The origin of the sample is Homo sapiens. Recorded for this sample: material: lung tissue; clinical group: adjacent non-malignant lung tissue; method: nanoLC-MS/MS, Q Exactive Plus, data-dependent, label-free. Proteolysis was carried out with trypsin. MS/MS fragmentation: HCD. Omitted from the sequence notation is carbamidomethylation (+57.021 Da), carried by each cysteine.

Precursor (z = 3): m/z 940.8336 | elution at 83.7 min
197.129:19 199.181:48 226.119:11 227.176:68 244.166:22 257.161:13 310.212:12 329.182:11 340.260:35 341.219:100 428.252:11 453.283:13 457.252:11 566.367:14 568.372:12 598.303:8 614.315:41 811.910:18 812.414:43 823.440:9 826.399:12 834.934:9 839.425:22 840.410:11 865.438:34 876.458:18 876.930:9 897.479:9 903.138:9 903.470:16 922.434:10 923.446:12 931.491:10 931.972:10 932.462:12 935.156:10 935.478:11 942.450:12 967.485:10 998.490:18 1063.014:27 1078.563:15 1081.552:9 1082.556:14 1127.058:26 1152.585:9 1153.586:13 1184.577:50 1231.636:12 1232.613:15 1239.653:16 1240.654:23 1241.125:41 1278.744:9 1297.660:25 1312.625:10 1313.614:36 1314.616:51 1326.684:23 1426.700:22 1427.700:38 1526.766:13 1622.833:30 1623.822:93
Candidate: LLLLDKELMETLTSRDEYQTSPPK
Assignment confidence: 0.90
Modified residues: none
Chemical formula: C124H206N30O42S
Monoisotopic mass: 2819.4627 Da
Precursor error: +5.8 ppm
Source protein: Microtubule-actin cross-linking factor 1, isoforms 1/2/3/4/5 (MACF1, Q9UPN3)
Residues: 1986-2009
Organism: Homo sapiens
Order not fixed by the main ion series: L8-E10, T11-Y18, Q19-T20, P23-K24
Ion assignments: y3 at 341.219, b2 at 227.176, y20++ at 1184.577, a2 at 199.181, y21++ at 1241.125, b3 at 340.260, y22+++ at 865.438, y18++ at 1063.014, y19++ at 1127.058, y22++ at 1297.660, y2 at 244.166, y14++ at 811.910, y17++ at 998.490, y23+++ iso1 at 903.470, y21-NH3++ at 1232.613, b18++ at 1082.556, b5 at 568.372, b21-H2O++ at 1231.636, y6++ at 329.182, y4 at 428.252, precursor-NH3+++ at 935.156, y23+++ at 903.138